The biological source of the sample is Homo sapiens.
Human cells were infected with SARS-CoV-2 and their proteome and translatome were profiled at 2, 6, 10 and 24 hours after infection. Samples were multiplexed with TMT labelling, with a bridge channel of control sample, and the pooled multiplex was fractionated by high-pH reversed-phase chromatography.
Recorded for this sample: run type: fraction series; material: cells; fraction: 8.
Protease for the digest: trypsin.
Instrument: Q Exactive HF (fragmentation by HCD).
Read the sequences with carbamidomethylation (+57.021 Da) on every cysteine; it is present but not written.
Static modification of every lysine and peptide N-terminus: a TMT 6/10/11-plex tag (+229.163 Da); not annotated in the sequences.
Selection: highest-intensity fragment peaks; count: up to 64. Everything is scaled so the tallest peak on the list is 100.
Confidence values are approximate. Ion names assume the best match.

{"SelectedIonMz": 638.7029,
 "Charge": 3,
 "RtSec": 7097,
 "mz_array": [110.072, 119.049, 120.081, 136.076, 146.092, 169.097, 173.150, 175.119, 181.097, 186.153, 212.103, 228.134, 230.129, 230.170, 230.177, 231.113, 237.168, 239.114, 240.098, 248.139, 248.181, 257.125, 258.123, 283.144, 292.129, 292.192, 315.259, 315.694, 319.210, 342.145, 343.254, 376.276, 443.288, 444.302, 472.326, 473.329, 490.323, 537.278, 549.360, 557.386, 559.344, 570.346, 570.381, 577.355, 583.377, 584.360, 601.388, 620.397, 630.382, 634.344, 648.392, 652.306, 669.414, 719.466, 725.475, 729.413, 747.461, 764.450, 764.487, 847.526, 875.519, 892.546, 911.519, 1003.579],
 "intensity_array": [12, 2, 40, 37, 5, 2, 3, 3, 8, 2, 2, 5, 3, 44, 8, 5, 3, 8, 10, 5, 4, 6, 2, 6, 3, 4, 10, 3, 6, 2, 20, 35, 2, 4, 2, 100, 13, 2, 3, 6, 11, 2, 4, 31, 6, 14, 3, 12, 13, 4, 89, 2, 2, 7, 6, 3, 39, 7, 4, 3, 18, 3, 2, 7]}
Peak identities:
y1 +K: 376.276
y2 +P: 473.329
y2^2+: 237.168
y3 +Q: 601.388
y4 +Y: 764.450
y5 +F: 911.519
b1 +I: 343.254
b2 +F: 490.323
b3 +S: 577.355
b4 +A: 648.392
b5 +V: 747.461
b6 +Q: 875.519
b7 +Q: 1003.579
y3-H2O: 583.377
y3-NH3: 584.360
b3-H2O: 559.344
b4-H2O: 630.382
a1: 315.259
a3: 549.360
a4: 620.397
a5: 719.466
a6: 847.526
internal VQ: 228.134
internal QQ: 257.125
internal YQ: 292.129
imm(F): 120.081
imm(Y): 136.076
cleaved tag: 230.170
Sequence: IFSAVQQFYQPK
P(correct): 99%
Other possibilities: none in contention
Modified residues: only the fixed ones; Elemental formula: C86[13C]8H142N18[15N]2O22; Calculated mass: 1913.0817 Da; Precursor error: +2.7 ppm; Backbone bonds with an ion: 11 of 11; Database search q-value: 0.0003; Protein match: Fanconi anemia group I protein (FANCI, Q9NVI1); Protein's organism: Homo sapiens; Observed mass: 1913.087 Da; Order not fixed by the main ion series: none